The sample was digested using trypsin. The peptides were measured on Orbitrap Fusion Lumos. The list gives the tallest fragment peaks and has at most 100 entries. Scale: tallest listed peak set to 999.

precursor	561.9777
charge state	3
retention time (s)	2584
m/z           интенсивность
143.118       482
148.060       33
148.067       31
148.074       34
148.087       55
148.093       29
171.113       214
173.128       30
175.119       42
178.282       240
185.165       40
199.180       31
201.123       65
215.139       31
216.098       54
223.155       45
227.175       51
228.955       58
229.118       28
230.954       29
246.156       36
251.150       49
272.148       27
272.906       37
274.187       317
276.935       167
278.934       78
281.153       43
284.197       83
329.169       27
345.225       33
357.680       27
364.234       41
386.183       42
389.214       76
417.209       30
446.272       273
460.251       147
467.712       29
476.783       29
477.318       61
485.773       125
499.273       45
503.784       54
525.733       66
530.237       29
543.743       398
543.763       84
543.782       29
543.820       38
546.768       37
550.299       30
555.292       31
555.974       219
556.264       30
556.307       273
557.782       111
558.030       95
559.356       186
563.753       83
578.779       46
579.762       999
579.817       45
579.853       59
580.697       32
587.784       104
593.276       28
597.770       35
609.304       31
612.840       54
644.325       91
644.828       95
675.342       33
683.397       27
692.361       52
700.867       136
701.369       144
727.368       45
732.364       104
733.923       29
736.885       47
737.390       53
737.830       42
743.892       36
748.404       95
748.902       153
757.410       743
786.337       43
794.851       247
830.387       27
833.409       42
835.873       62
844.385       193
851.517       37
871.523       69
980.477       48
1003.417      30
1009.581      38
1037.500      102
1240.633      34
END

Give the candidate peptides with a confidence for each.
#1 AVLLLHGFTGNTADVR (99%)

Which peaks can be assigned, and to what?
a(2) at 143.118 | b(2) at 171.113 | y(1) at 175.119 | LL-CO internal at 199.180 | NT internal at 216.098 | LH-CO internal at 223.155 | LL internal at 227.175 | LH internal at 251.150 | y(5)-H2O^2 at 272.148 | y(2) at 274.187 | y(5)^2 at 281.153 | b(3) at 284.197 | y(6)-H2O^2 at 329.169 | y(7)-H2O^2 at 357.680 | LLH internal at 364.234 | y(3) at 389.214 | y(8)^2 at 417.209 | y(4) at 460.251 | b(9)^2 at 476.783 | LLLH internal at 477.318 | p-H2O^3 at 555.974 | p-NH3^3 at 556.307 | y(11)-H2O^2 at 578.779 | y(11)^2 at 587.784 | b(12)^2 at 612.840 | y(12)^2 at 644.325 | y(12)^2 isotope at 644.828 | y(6) at 675.342 | y(13)-NH3^2 at 692.361 | y(13)^2 at 700.867 | y(13)^2 isotope at 701.369 | y(7) at 732.364 | y(14)-H2O^2 at 748.404 | y(14)-NH3^2 at 748.902 | y(14)^2 at 757.410 | y(8) at 833.409 | b(8) at 851.517 | y(9) at 980.477 | b(10) at 1009.581 | y(10) at 1037.500

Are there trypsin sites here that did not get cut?
None.

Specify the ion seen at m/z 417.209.
Assignment for m/z 417.209: y(8)^2, i.e. the last 8 residues (TGNTADVR), charge 2+.